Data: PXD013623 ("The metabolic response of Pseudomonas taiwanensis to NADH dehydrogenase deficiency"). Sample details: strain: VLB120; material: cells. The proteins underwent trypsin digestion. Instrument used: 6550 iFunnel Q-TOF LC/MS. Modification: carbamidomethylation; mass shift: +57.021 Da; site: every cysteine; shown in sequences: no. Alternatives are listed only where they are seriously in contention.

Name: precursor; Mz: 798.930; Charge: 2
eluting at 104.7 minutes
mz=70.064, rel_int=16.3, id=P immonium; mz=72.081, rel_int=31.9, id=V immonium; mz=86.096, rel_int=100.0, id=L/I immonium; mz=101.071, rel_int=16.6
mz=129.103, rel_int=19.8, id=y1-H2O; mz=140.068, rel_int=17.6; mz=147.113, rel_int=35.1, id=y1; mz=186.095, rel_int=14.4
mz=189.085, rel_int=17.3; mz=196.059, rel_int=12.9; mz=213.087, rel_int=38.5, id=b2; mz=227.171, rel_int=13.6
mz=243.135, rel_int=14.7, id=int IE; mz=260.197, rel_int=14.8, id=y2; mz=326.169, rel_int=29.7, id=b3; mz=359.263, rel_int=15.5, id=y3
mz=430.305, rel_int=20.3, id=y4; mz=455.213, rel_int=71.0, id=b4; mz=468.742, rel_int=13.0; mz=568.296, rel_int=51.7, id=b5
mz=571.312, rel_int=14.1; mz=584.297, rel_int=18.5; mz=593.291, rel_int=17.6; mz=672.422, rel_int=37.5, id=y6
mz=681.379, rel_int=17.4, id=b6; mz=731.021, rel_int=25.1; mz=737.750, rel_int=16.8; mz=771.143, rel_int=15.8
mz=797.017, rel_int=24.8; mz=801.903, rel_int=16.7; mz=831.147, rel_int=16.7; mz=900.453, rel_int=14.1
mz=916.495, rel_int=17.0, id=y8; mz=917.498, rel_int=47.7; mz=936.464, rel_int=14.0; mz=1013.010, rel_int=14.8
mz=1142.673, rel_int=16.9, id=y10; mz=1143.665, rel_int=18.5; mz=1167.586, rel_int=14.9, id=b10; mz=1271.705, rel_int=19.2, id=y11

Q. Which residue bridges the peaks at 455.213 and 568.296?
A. The distance between the peaks is 113.083, which fits the residue mass of leucine or isoleucine (L/I), 113.084.

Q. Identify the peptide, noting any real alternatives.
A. {"DPIELLDEIEAVLK": "very high, 99%"}

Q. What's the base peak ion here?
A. m/z 86.096 is due to L/I immonium, that is, the immonium ion of leucine or isoleucine.

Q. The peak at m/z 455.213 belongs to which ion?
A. The peak at m/z 455.213 is assigned to b4, which represents the first 4 residues (DPIE), charge 1+.